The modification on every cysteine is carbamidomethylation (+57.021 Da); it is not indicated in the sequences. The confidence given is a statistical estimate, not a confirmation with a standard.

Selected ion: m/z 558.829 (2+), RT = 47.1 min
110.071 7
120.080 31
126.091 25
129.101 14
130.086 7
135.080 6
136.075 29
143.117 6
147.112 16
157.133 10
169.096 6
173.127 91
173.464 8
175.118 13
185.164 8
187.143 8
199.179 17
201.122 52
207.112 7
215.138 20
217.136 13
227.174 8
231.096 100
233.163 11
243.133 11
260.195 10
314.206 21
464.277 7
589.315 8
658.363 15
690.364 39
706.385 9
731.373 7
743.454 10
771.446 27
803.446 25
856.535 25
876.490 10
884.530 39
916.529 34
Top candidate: SILLTAEELK
Reliability: very strong, 99%
PTMs: none; Elemental formula: C50H89N11O17; Calculated monoisotopic mass: 1115.6438 Da; Intensity explained: 39%
Peak labels: 129.101 y(1)-H2O, 130.086 y(1)-NH3, 147.112 y(1), 173.127 a(2), 201.122 b(2), 260.195 y(2), 314.206 b(3), 589.315 y(5), 690.364 y(6), 803.446 y(7), 916.529 y(8)

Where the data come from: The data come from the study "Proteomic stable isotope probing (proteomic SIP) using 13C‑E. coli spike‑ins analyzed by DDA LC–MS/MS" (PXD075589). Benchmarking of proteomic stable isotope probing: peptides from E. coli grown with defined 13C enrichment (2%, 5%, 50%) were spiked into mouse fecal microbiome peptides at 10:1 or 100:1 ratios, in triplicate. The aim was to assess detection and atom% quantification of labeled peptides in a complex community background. Conditions of this sample: organism: mouse gut microbiome with Escherichia coli spike-in; material: feces peptides spiked with E. coli peptides; treatment: 13C-labeled E. coli peptide spike-in; dose: 50 atom% 13C. Protease for the digest: trypsin. The spectra come from Orbitrap Fusion, and fragmentation was by HCD.